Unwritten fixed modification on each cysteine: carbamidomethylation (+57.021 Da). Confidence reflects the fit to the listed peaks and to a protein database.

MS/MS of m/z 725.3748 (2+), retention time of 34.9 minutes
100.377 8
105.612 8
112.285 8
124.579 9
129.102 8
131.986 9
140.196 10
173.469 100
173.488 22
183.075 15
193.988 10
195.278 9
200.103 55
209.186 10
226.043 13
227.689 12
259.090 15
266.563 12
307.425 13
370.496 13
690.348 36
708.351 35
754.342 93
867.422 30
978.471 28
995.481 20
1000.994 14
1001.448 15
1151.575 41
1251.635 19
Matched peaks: 129.102 is y1-18, 183.075 is b2-17, 200.103 is b2, 690.348 is y6-64, 754.342 is y6, 867.422 is y7, 978.471 is y8-17, 995.481 is y8, 1151.575 is y10
Top candidate: AQVGVQLPAEYM(+15.99)K
Match probability: 0.90
PTMs: oxidation on M12 | Chemical formula: C64H104N16O20S | Organism: Schizosaccharomyces japonicus | Order taken from the database: A1-Q2, G4-V5, P8-K13

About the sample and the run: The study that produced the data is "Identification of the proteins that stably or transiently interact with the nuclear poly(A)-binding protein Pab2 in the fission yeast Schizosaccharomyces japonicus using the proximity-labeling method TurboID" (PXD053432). Source organism: Schizosaccharomyces japonicus. Conditions of this sample: material: vegetative cells; genotype: Pab2-TurboID fusion; treatment: bait: Pab2-TurboID proximity labeling; extract: streptavidin enrichment of biotinylated proteins. The peptides result from digestion with trypsin. Precursors were fragmented using HCD; instrument: Orbitrap Fusion.